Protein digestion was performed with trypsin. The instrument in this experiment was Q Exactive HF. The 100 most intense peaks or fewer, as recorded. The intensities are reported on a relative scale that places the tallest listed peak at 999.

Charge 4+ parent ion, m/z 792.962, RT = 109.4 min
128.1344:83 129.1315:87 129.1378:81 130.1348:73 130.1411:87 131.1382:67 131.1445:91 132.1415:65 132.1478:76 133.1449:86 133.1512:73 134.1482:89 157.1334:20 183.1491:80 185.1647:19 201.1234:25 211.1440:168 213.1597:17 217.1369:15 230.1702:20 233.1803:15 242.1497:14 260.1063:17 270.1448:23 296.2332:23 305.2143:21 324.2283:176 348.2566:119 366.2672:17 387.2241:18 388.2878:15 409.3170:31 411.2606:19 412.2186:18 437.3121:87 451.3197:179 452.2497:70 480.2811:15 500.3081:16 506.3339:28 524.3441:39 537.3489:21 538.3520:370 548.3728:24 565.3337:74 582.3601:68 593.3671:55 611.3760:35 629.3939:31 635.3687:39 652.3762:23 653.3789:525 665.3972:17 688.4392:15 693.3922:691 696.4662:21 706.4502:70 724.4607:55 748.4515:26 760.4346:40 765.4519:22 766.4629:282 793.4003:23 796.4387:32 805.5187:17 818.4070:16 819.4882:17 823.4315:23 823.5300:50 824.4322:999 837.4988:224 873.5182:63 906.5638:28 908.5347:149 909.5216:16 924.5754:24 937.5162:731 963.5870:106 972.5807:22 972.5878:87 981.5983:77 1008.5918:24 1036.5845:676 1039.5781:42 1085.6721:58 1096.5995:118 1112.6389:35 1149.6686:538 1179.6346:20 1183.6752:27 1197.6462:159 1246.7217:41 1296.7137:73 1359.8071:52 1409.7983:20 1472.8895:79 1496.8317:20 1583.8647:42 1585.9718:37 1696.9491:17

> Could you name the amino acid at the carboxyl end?
It is lysine (K).

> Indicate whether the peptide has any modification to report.
Yes: a TMTpro tag on the N-terminus, oxidation on M1 and a TMTpro tag on K24.

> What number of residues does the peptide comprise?
Residues: 24.

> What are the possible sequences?
1. [TMTpro]-M[Oxidation]LQMLVLPLIISSLVTGMAALDSK[TMTpro], probability 99%

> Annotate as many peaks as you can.
451.3197 is y1 +K[TMTpro] | 538.3520 is y2 +S | 653.3789 is y3 +D | 766.4629 is y4 +L | 837.4988 is y5 +A | 908.5347 is y6 +A | 1039.5781 is y7 +M | 1096.5995 is y8 +G | 1197.6462 is y9 +T | 1296.7137 is y10 +V | 1409.7983 is y11 +L | 1496.8317 is y12 +S | 1583.8647 is y13 +S | 1696.9491 is y14 +I | 452.2497 is b1 +[TMTpro]-M[Oxidation] | 565.3337 is b2 +L | 693.3922 is b3 +Q | 824.4322 is b4 +M | 937.5162 is b5 +L | 1036.5845 is b6 +V | 1149.6686 is b7 +L | 1246.7217 is b8 +P | 1359.8071 is b9 +L | 1472.8895 is b10 +I | 1585.9718 is b11 +I | 635.3687 is y3-18 | 748.4515 is y4-18 | 819.4882 is y5-18 | 1179.6346 is y9-18 | 629.3939 is b3-64 | 760.4346 is b4-64 | 873.5182 is b5-64 | 972.5878 is b6-64 | 1085.6721 is b7-64 | 665.3972 is a3 | 796.4387 is a4 | 909.5216 is a5 | 1008.5918 is a6 | 183.1491 is internal LP-28 | 185.1647 is internal LV-28 | 201.1234 is internal IS | 211.1440 is internal LP | 213.1597 is internal LV | 242.1497 is internal LQ | 260.1063 is internal QM | 324.2283 is internal LPL | 387.2241 is internal SSLV | 437.3121 is internal LPLI | 524.3441 is internal PLIIS | 611.3760 is internal PLIISS | 305.2143 is whole tag | 128.1344 is reporter ion | 129.1315 is reporter ion | 129.1378 is reporter ion | 130.1348 is reporter ion | 130.1411 is reporter ion | 131.1382 is reporter ion | 131.1445 is reporter ion | 132.1415 is reporter ion | 132.1478 is reporter ion | 133.1449 is reporter ion | 133.1512 is reporter ion | 134.1482 is reporter ion

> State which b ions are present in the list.
b1, b2, b3, b4, b5, b6, b7, b8, b9, b10 and b11.

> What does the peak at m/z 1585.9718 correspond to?
m/z: 1585.9718 | Ion: b11 | Description: the first 11 residues (MLQMLVLPLII), charge 1+

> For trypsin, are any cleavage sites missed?
Zero missed sites.

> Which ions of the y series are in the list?
y1, y2, y3, y4, y5, y6, y7, y8, y9, y10, y11, y12, y13 and y14.